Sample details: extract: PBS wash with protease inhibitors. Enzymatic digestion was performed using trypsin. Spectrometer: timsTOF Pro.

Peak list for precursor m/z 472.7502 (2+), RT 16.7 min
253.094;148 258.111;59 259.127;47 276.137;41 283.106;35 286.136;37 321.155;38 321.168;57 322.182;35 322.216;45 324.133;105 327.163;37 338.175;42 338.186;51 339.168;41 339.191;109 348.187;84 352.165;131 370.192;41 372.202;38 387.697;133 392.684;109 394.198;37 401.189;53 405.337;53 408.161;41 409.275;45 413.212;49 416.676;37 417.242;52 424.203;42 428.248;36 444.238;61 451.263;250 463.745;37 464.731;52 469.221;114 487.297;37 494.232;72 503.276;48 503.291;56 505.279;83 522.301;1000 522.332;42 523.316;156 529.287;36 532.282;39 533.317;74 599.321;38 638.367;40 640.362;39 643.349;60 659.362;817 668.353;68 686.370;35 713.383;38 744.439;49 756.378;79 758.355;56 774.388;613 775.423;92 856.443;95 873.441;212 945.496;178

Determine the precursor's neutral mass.
The value is 943.486 Da, the product of (m/z − 1.00728) and 2.

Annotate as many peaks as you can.
y2 at 338.19 | y3 at 451.26 | y4 at 522.30 | y5 at 659.36 | y6 at 774.39 | y6^2 at 387.70 | y7 at 873.44 | b3 at 286.14 | b5 at 494.23 | y2-17 at 321.16 | y4-17 at 505.28 | y6-18 at 756.38 | y7-17 at 856.44 | precursor-18^2 at 463.75 | int(DH) at 253.09 | int(ALY) at 348.19

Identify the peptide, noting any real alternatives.
AVDHALYR
Estimated confidence: 0.99
Not ruled out: -

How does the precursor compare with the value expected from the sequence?
The theoretical value, m/z 472.7511, yields a relative error of -1.8 ppm.

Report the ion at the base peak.
The signal at m/z 522.301 corresponds to y4, namely the last 4 residues (ALYR), charge 1+.

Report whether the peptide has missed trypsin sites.
There are none.